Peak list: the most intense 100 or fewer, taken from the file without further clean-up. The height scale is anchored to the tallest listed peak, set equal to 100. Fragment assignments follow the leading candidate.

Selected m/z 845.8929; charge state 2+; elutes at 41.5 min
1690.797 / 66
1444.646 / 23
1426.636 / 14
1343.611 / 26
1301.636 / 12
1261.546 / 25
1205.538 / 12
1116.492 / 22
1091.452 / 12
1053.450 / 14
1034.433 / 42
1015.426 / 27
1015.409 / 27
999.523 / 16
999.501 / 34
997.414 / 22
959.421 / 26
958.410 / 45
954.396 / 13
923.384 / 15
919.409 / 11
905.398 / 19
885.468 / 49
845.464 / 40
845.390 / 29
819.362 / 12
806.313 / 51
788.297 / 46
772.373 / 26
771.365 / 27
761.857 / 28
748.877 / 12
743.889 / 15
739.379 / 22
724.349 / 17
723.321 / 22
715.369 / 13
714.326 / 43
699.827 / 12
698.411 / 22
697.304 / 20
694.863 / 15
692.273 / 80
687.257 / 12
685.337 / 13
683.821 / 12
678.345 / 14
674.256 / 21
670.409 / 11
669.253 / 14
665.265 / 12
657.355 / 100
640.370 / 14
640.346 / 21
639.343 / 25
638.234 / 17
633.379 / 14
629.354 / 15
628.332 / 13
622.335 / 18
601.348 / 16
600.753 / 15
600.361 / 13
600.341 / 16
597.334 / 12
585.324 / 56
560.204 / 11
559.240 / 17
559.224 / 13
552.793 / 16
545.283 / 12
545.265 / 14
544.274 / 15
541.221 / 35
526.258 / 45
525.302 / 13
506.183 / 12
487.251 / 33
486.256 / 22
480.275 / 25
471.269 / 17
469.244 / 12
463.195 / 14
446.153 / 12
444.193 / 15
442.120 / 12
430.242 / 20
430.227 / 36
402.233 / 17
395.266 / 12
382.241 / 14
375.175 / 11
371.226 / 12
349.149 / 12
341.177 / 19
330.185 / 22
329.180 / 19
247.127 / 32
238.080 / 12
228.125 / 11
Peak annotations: 247.127 -> y2+; 329.180 -> b4+; 402.233 -> a5+; 430.227 -> b5+; 463.195 -> y4+; 469.244 -> b6-H2O+; 487.251 -> b6+; 526.258 -> b7-H2O+; 544.274 -> b7+; 639.343 -> b8-H2O+; 640.346 -> b8-H2O+ isotope; 657.355 -> b8+; 674.256 -> y7-H2O+; 692.273 -> y7+; 788.297 -> y8-H2O+; 806.313 -> y8+; 885.468 -> b10+; 919.409 -> y9+; 999.501 -> b11+; 1034.433 -> y10+; 1261.546 -> y13+; 1343.611 -> b15+; 1426.636 -> b16-H2O+; 1444.646 -> b16+
Assignment: GSALTGGLDLNGDGDTLD [very high, 99%]
Modifications: none
Elemental formula: C68H111N19O31
Precursor mass error: +1.1 ppm
Matched intensity: 36%
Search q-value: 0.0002
Protein: TonB-dependent receptor (CCNA_00210, A0A0H3C4Q2)
Protein positions: 357-374
Protein's organism: Caulobacter vibrioides
Measured neutral mass: 1689.771 Da
Cleavage: one end was not made by the enzyme

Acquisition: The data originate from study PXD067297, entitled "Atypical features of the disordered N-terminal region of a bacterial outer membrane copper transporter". The sample was taken from Caulobacter vibrioides NA1000. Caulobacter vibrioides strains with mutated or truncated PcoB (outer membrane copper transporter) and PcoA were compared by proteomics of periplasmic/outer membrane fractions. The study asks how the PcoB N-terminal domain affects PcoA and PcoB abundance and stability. Conditions of this sample: strain: NA1000; medium: PYE. Protein cleavage by trypsin. The mass spectrometer used for acquisition was timsTOF Pro.